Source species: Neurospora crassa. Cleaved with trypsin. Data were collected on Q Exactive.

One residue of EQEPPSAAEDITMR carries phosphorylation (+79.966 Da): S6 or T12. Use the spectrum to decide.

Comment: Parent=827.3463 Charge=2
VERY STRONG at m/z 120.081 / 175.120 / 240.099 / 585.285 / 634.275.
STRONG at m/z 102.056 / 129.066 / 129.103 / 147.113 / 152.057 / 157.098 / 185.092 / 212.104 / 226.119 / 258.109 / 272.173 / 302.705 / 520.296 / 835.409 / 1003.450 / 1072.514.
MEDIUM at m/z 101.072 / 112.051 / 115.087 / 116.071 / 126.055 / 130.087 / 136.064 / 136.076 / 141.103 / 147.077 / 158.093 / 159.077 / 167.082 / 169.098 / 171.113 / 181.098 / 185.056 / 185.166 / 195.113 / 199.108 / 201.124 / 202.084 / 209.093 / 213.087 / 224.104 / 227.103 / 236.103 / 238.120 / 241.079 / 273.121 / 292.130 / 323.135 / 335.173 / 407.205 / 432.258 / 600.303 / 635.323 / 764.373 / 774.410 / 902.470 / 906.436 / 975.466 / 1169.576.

Fits S6, not T12: y4 at 520.296, y5 at 635.323 and y7 at 835.409. The site of modification is S6; the peptide is EQEPPS[+79.9663]AAEDITMR.

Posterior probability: 99%
Annotation:
- immonium Q, 101.072
- a1, 102.056
- y1-NH3, 158.093
- y1, 175.120
- b2-H2O, 240.099
- b2-NH3, 241.079
- b2, 258.109
- y3, 407.205
- y4, 520.296
- y11-H3PO4^2+, 585.285
- y11^2+, 634.275
- y5, 635.323
- y6, 764.373
- y7, 835.409
- y8, 906.436
- y9-H3PO4, 975.466
- y10-H3PO4, 1072.514
- y11-H3PO4, 1169.576